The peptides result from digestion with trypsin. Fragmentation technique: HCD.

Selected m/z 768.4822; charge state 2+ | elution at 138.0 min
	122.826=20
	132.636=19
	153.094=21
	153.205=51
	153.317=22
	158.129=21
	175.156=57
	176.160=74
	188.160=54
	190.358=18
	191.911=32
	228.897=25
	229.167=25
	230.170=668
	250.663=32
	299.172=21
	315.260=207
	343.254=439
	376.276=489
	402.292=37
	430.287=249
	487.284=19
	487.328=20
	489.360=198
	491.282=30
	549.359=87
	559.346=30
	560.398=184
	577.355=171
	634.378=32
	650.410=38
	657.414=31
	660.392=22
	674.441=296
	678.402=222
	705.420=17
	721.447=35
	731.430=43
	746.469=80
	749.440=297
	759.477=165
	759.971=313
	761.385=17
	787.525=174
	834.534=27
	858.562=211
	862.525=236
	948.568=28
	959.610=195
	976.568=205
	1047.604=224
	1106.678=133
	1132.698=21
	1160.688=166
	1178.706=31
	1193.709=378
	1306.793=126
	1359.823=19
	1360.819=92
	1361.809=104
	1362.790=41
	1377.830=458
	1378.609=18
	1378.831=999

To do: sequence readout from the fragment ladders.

The precursor sits at m/z 768.4822 with charge 2+, so the neutral mass is 1534.950 Da.

y ladder from the C-terminus, baseline water + proton = 19.018:
y1 376.276: +357.258 = K(+229.16)
y2 489.360: +113.084 = L/I
y3 560.398: +71.038 = A
y4 674.441: +114.043 = N
y5 787.525: +113.084 = L/I
y6 858.562: +71.037 = A
y7 959.610: +101.048 = T
y8 1106.678: +147.068 = F
y9 1193.709: +87.031 = S
Difference between MH+ and the last y ion: 342.25 = L/I with the terminal +229.16

b series | from N-terminus | start H+ (1.007):
b1 343.254: +342.247 = L/I with the terminal +229.16
b2 430.287: +87.033 = S
b3 577.355: +147.068 = F
b4 678.402: +101.047 = T
b5 749.440: +71.038 = A
b6 862.525: +113.085 = L/I
b7 976.568: +114.043 = N
b8 1047.604: +71.036 = A
b9 1160.688: +113.084 = L/I
From the final b ion to the whole peptide (MH+ minus water): 357.26 = K(+229.16)

The peptide in the match is (+229.16)-LSFTALNALK(+229.16), at 1534.949 Da by calculation. The steps do not tell L from I, so the letters chosen there are not shown by the ladders.

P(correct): 99%
Explained peaks:
tag ion 230.170
y1 376.276
b1 343.254
y9 1193.709
prec-17^2 759.971
b5 749.440
y4 674.441
b2 430.287
b6 862.525
b8 1047.604
b4 678.402
y6 858.562
a1 315.260
b7 976.568
y2 489.360
y7 959.610
y3 560.398
y5 787.525
b3 577.355
b9 1160.688
prec-18^2 759.477
y8 1106.678
a3 549.359
b5-18 731.430
a4 650.410
a2 402.292
a5 721.447
y4-17 657.414
b3-18 559.346
a7 948.568
a6 834.534
b4-18 660.392
a9 1132.698
internal ALN 299.172